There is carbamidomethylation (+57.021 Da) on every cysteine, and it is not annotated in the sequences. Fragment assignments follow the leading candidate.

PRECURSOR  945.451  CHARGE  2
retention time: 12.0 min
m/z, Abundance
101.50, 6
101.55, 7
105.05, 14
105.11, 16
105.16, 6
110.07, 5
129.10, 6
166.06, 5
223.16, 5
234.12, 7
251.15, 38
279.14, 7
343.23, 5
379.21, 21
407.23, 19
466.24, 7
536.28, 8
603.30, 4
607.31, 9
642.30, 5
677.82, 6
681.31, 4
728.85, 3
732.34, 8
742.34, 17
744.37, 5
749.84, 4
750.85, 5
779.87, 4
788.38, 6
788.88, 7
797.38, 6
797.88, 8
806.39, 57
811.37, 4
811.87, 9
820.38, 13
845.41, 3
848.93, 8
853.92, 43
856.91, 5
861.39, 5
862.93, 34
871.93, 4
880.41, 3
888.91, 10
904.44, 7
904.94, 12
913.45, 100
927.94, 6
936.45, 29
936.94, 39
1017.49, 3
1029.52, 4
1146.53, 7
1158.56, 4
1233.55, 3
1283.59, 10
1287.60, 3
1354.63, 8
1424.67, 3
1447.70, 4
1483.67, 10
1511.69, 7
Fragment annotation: 110.07 (immonium H), 223.16 (a2), 251.15 (b2), 279.14 (y2), 343.23 (y3-CH4SO), 379.21 (b3), 407.23 (y3), 466.24 (b4), 536.28 (y4), 603.30 (b5), 607.31 (y5), 642.30 (b10++), 677.82 (b11++), 732.34 (b6), 742.34 (b12++), 744.37 (y6), 788.38 (y13-CH4SO++), 788.88 (y13-CH4SO++ isotope), 797.38 (b13-H2O++), 797.88 (b13-NH3++), 806.39 (b13++), 811.37 (y13-H2O++), 811.87 (y13-NH3++), 820.38 (y13++), 853.92 (b14-H2O++), 856.91 (y14-CH4SO++), 861.39 (b7), 862.93 (b14++), 888.91 (y14++), 913.45 (precursor-CH4SO++), 936.45 (precursor-H2O++), 936.94 (precursor-NH3++), 1017.49 (b8), 1029.52 (y8), 1146.53 (b9), 1158.56 (y9), 1283.59 (b10), 1287.60 (y10), 1354.63 (b11), 1424.67 (y11), 1447.70 (y12-CH4SO), 1483.67 (b12), 1511.69 (y12)
Putative IDs: {"LHQSHEEREHAEKLM[Oxidation]": "99%"}
Elemental formula: C78H124N26O27S | Theoretical neutral mass: 1888.8850 Da | Intensity explained: 82% | Backbone bonds with an ion: 14 of 14 | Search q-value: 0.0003 | Source protein: Ferritin heavy chain (FTH1, P02794) | Location: 57-71 | Observed mass: 1888.887 Da

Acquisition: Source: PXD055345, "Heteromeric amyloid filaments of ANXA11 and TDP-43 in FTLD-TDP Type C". Source organism: Homo sapiens. Conditions of this sample: material: prefrontal cortex, sarkosyl-insoluble filament extract; clinical group: FTLD-TDP type C; extract: sarkosyl-insoluble, chymotrypsin digest; fraction: 1. Peptides were produced with chymotrypsin as the protease. Instrument = Q Exactive Plus; fragmentation = HCD.